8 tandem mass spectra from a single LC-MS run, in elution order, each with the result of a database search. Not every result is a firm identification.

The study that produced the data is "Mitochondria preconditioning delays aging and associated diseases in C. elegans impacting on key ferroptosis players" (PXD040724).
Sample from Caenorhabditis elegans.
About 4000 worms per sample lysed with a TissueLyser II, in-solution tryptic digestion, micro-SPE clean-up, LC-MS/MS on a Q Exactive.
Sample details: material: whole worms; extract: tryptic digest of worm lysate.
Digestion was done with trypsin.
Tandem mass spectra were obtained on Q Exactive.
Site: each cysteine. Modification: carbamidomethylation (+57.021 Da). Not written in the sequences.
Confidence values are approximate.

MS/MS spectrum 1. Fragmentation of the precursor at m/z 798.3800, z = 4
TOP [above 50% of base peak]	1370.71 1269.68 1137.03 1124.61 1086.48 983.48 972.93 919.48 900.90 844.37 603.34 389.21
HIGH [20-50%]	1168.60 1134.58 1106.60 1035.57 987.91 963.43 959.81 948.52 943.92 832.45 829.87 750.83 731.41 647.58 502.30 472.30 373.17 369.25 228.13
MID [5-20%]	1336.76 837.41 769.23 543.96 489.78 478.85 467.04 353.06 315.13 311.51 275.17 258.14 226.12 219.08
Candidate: VVGWYHSHPGYGCWLSGIDVSTQTLNQK isolated at M+1 [0.90]
Explained peaks:
* 258.14 = y2-NH3+
* 275.17 = y2+
* 389.21 = y3+
* 502.30 = y4+
* 603.34 = y5+
* 731.41 = y6+
* 750.83 = b13++
* 832.45 = y7+
* 919.48 = y8+
* 943.92 = b16++
* 963.43 = b17-H2O++
* 1086.48 = b19++

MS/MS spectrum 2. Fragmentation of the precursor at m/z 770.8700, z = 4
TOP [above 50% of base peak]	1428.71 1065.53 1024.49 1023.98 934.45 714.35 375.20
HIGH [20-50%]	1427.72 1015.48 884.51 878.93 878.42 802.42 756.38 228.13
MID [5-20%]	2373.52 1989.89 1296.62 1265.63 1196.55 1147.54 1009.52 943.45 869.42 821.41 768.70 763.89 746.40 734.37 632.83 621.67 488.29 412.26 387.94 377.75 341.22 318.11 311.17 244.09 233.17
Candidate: NLFLMADEVYQDNVYAQGSQFHSFKK isolated at M+1 [0.60] or NLFLMADEVYQDN(+0.98)VYAQGSQFHSFKK [0.25] or other [0.15]
A deamidated peptide is hard to tell from a heavier isotope of the unmodified one.
Explained peaks for the leading candidate:
* 228.13 = b2+
* 244.09 = int QD
* 318.11 = int MAD
* 375.20 = b3+
* 488.29 = b4+
* 632.83 = y11++
* 714.35 = y12++
* 763.89 = y13++
* 869.42 = y15-H2O++
* 878.42 = y15++
* 878.93 = y15++ isotope
* 934.45 = b8+
* 1015.48 = b9-H2O+
* 1023.98 = y17++
* 1024.49 = y17++ isotope
* 1065.53 = y9+
* 1196.55 = b10+
* 1427.72 = y12+

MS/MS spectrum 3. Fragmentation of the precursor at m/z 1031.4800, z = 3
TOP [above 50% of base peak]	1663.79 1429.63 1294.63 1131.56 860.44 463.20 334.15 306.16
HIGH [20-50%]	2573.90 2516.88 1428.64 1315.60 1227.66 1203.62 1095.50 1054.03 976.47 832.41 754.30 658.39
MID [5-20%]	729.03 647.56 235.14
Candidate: FWEVISDEHGIDPSGQYVGDSDLQLER isolated at M+1 [0.90]
Explained peaks:
* 306.16 = a2+
* 334.15 = b2+
* 463.20 = b3+
* 658.39 = y5+
* 832.41 = y15++
* 860.44 = y7+
* 1131.56 = y10+
* 1294.63 = y11+
* 1428.64 = b12+
* 1663.79 = y15+

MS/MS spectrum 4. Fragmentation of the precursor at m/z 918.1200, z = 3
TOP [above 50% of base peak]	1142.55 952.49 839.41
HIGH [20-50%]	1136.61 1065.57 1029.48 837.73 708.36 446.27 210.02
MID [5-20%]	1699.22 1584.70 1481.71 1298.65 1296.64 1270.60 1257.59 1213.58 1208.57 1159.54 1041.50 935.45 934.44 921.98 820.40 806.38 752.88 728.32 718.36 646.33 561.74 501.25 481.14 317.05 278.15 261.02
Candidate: FGGLRDGYYIQGQCAIIMFDVTAR isolated at M+1 [0.90]
Explained peaks:
* 446.27 = y4+
* 646.33 = b6+
* 708.36 = y6+
* 839.41 = y7+
* 952.49 = y8+
* 1029.48 = b9+
* 1065.57 = y9+
* 1136.61 = y10+
* 1142.55 = b10+
* 1270.60 = b11+
* 1296.64 = y11+
* 1481.71 = y13+

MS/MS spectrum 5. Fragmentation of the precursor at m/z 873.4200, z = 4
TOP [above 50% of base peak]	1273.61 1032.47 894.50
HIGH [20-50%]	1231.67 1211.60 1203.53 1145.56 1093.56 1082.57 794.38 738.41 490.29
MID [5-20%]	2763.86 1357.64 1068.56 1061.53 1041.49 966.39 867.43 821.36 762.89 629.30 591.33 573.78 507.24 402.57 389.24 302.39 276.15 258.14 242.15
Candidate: VYNSRDPAEIQWGASGADYVVESTGVFTTIEK isolated at M+1 [0.90]
Explained peaks:
* 242.15 = int IQ
* 258.14 = y2-H2O+
* 276.15 = y2+
* 389.24 = y3+
* 490.29 = y4+
* 591.33 = y5+
* 738.41 = y6+
* 794.38 = b14++
* 894.50 = y8+
* 1032.47 = b9+
* 1082.57 = y10+
* 1145.56 = b10+
* 1211.60 = y11+
* 1273.61 = b11+

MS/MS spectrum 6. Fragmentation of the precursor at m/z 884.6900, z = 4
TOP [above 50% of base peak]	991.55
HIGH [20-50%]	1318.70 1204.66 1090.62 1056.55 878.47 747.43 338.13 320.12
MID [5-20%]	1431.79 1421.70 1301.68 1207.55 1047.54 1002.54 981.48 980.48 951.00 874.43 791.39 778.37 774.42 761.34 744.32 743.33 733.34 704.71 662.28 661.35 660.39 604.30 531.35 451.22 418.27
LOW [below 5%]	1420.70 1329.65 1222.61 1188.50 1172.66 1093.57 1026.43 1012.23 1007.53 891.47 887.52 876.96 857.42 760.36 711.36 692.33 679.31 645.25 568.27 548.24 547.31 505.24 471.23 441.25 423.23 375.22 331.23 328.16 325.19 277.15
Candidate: YGLDATAVGDEGGFAPNIQDN(+0.98)KEGLDLLNTAIDK [0.50] or YGLDATAVGDEGGFAPNIQ(+0.98)DNKEGLDLLNTAIDK [0.30] or YGLDATAVGDEGGFAPN(+0.98)IQDNKEGLDLLNTAIDK [0.05] or other [0.15]
The peaks do not settle the modification site.
Explained peaks for the leading candidate:
* 375.22 = y3+
* 547.31 = y5+
* 661.35 = y6+
* 692.33 = b7+
* 704.71 = y19+++
* 791.39 = b8+
* 887.52 = y8+
* 951.00 = y17++
* 1002.54 = y9+
* 1047.54 = y19-H2O++
* 1056.55 = y19++
* 1172.66 = y11+
* 1188.50 = b13-H2O+
* 1222.61 = y23++
* 1301.68 = y12+

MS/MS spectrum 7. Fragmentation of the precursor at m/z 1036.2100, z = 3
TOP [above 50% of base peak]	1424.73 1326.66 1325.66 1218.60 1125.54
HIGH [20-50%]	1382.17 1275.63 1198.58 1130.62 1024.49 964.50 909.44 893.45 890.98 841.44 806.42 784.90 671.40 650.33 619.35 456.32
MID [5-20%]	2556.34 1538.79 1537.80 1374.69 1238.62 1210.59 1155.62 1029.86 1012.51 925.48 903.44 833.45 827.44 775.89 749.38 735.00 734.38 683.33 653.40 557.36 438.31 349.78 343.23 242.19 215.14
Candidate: TLKLTNPTYGDLNHLVSLTMSGVTTCLR isolated at M+1 [0.99]
Explained peaks:
* 215.14 = b2+
* 242.19 = int LK
* 343.23 = b3+
* 438.31 = b4-H2O+
* 456.32 = b4+
* 557.36 = b5+
* 650.33 = y5+
* 653.40 = b6-H2O+
* 671.40 = b6+
* 775.89 = b14-H2O++
* 784.90 = b14++
* 806.42 = y7+
* 841.44 = b15++
* 890.98 = b16++
* 893.45 = y8+
* 925.48 = b17-H2O++
* 964.50 = y26+++
* 1024.49 = y9+
* 1029.86 = precursor-H2O+++
* 1125.54 = y10+
* 1238.62 = y11+
* 1325.66 = y12+
* 1326.66 = y12+ isotope
* 1382.17 = y25++
* 1424.73 = y13+
* 1537.80 = y14+
* 1538.79 = y14+ isotope

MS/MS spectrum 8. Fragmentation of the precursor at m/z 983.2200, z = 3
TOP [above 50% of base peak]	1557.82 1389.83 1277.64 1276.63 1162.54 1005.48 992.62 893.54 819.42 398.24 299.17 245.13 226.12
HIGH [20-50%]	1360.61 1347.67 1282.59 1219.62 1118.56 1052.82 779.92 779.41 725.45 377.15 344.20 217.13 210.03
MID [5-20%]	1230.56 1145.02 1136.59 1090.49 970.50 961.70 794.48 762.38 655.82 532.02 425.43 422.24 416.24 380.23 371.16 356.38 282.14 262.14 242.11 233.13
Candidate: QGIVPGIKLDLGVVPLAGTIGEGTTQGLDK isolated at M+1 [0.90]
Explained peaks:
* 262.14 = y2+
* 282.14 = b3-NH3+
* 299.17 = b3+
* 380.23 = b4-H2O+
* 398.24 = b4+
* 779.41 = y16++
* 819.42 = y8+
* 1005.48 = y10+
* 1219.62 = y12+
* 1276.63 = y13+
* 1277.64 = y13+ isotope
* 1347.67 = y14+